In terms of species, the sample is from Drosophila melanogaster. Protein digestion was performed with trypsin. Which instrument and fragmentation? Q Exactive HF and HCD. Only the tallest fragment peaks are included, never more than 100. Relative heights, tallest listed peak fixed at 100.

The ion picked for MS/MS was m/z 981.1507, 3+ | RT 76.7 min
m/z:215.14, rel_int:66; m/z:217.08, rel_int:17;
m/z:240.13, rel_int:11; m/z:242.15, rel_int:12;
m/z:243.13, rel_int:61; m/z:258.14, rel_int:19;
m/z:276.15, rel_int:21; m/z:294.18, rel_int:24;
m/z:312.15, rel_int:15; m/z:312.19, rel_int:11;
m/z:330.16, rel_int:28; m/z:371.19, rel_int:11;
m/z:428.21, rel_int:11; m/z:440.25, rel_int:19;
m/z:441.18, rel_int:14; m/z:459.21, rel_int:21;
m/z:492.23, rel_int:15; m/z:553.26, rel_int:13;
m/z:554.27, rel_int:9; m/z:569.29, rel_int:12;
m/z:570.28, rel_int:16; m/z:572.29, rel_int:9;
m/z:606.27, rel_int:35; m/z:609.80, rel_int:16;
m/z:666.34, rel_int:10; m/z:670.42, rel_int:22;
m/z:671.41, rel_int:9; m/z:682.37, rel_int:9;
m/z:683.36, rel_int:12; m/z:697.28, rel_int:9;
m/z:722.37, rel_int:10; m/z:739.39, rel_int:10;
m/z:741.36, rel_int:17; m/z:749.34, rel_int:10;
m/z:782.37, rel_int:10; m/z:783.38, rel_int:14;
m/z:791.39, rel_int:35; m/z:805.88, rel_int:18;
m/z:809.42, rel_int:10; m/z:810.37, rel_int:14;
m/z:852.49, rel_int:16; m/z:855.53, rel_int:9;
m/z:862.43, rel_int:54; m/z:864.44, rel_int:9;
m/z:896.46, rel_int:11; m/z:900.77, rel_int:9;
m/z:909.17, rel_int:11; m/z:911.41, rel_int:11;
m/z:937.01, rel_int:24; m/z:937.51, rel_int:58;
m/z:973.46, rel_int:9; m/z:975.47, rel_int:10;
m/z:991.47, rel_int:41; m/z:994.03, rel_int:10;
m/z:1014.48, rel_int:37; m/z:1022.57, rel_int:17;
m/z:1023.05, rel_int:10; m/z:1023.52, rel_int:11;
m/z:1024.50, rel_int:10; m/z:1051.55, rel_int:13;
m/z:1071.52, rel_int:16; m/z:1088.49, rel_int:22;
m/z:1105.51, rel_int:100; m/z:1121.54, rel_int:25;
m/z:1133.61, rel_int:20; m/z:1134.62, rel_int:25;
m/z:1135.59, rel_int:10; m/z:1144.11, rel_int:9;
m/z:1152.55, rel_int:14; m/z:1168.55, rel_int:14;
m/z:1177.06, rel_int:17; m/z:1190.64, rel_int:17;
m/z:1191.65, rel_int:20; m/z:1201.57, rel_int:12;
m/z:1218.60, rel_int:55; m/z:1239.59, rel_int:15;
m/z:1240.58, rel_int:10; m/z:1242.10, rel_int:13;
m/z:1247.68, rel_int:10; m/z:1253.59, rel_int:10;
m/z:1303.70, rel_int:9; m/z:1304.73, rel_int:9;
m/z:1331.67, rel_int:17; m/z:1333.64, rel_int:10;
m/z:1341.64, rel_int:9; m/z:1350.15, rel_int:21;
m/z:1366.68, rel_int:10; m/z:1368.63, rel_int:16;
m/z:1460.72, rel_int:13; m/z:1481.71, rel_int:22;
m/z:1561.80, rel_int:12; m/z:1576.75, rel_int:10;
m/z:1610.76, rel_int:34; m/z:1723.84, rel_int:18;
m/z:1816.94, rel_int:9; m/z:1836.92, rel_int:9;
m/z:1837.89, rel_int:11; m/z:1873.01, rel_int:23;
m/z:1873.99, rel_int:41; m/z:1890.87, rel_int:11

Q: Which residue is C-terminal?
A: The residue is lysine (K).

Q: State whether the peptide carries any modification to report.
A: Yes, it has carbamidomethylation on K20.

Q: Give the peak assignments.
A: {"y2 +EK": 276.15, "y4 +SE": 492.23, "y5 +N": 606.27, "y6 +K[Carbamidomethyl]": 791.39, "y7 +A": 862.43, "y8 +E": 991.47, "y9 +N": 1105.51, "y9++": 553.26, "y10 +L": 1218.60, "y10++": 609.80, "y11 +L": 1331.67, "y11++": 666.34, "y12 +E": 1460.72, "y17++": 1014.48, "y19++ +TL": 1121.54, "y21++ +LQ": 1242.10, "y23++ +SE": 1350.15, "b2 +LE": 243.13, "b3 +S": 330.16, "b4 +E": 459.21, "b5 +L": 572.29, "b9": 1051.55, "b11 +SD": 1253.59, "b12 +L": 1366.68, "b13 +D": 1481.71, "b13++": 741.36, "b14 +E": 1610.76, "b14++": 805.88, "b15 +L": 1723.84, "b16 +L": 1836.92, "b23++": 1333.64, "y2-H2O": 258.14, "y8-H2O": 973.46, "y9-NH3": 1088.49, "y10-NH3": 1201.57, "y20-NH3++": 1177.06, "y23-NH3++": 1341.64, "b3-H2O": 312.15, "b7-H2O": 783.38, "b8-H2O": 896.46, "a2": 215.14, "precursor-NH3+++": 975.47, "int ES": 217.08, "int LQ": 242.15, "int ELQ": 371.19, "int LNEA": 428.21}

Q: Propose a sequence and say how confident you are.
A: {"LESELQTLHSDLDELLNEAK[Carbamidomethyl]NSEEK": "90%"}

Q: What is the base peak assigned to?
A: The peak at m/z 1105.51 is y9: the last 9 residues (NEAKNSEEK), charge 1+.

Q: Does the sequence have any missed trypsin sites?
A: None.

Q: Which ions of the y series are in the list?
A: y2, y4, y5, y6, y7, y8, y9, y10, y11, y12, y17, y19, y21 and y23.